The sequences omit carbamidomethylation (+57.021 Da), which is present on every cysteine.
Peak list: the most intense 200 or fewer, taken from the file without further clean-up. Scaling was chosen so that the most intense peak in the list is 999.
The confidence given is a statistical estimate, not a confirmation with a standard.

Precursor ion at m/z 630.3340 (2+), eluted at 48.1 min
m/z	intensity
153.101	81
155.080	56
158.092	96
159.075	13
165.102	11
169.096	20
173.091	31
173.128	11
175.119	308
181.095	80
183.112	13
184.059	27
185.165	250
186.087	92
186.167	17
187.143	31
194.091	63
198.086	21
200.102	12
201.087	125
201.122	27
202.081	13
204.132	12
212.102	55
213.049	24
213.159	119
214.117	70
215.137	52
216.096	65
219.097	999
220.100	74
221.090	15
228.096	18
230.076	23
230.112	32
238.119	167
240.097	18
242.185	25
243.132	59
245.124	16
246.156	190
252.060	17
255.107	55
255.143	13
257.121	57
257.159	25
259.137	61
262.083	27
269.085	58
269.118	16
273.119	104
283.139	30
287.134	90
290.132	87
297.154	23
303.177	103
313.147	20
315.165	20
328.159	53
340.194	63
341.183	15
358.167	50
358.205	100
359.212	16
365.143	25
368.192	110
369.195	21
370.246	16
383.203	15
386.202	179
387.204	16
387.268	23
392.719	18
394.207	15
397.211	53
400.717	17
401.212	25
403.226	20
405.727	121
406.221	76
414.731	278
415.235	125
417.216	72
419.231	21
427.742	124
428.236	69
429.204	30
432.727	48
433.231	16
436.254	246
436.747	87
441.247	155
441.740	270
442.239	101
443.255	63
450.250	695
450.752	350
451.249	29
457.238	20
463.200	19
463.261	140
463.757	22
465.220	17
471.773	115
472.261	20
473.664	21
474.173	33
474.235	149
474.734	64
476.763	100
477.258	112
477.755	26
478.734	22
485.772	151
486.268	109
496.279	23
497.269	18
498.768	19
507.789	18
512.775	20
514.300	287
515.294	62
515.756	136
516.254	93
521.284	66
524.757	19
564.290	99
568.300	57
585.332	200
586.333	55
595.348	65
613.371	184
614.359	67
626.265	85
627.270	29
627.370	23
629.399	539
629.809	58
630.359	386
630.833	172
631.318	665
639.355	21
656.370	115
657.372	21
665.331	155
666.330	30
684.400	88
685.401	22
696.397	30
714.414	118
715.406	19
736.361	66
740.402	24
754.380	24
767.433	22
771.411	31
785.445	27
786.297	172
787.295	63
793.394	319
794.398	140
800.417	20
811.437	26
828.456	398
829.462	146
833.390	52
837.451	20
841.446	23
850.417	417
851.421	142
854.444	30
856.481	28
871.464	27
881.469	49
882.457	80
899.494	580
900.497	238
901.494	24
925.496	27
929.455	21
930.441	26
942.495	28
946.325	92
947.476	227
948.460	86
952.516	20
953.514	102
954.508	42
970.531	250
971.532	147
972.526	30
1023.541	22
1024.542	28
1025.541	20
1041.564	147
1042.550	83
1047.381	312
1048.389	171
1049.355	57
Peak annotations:
y2	219.097
b10^2+	450.250
b10	899.494
b9	828.456
b10^2+ isotope	450.752
b6	514.300
b9^2+	414.731
b10-NH3^2+	441.740
b11	970.531
b10 isotope	900.497
b7	613.371
b5	386.202
b10-H2O^2+	441.247
b11^2+	485.772
b12	1041.564
b11 isotope	971.532
b9 isotope	829.462
y2-H2O	201.087
b9^2+ isotope	415.235
b9-H2O^2+	405.727
b8	714.414
b11-NH3^2+	477.258
b5-H2O	368.192
b4	273.119
b10-NH3^2+ isotope	442.239
b11-H2O^2+	476.763
a5	358.205
a3	158.092
b3	186.087
internal TNA	287.134
y3	290.132
b9-NH3^2+	406.221
y2 isotope	220.100
internal AAA	214.117
b12^2+	521.284
internal TN	216.096
b4-H2O	255.107
internal NAAA	328.159
b8-H2O	696.397
b12-NH3	1024.542
internal SL	201.122
b11-NH3^2+ isotope	477.755
b9-NH3	811.437
internal LK	242.185
b10 2nd isotope	901.494
internal VTN-H2O	297.154
b5-H2O isotope	369.195
internal TN-H2O	198.086
b12-NH3^2+	512.775
b11-H2O	952.516
internal VTN	315.165
b12-NH3 isotope	1025.541
b6-NH3	497.269
a5 isotope	359.212
a4	245.124
b5 isotope	387.204
internal GGS	202.081
internal SL-H2O	183.112
internal SL-CO	173.128
Plausible peptides:
- AGGSLKVTNAAAAE: near certain
Elemental formula: C52H90N16O20 | Explained intensity: 43% | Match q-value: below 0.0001 | Protein match: Large ribosomal subunit protein uL15 (rplO, Q5LW38) | Organism: Ruegeria pomeroyi | Observed mass: 1258.653 Da | Order not fixed by the main ion series: A1-G3, A13-E14

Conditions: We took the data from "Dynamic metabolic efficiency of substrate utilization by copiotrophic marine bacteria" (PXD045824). The study's record names Alteromonas macleodii and Ruegeria pomeroyi DSS-3. The sample: strain: DSS-3; material: cells; medium: acetate. The proteins were cleaved with trypsin. The instrument used was Orbitrap Fusion.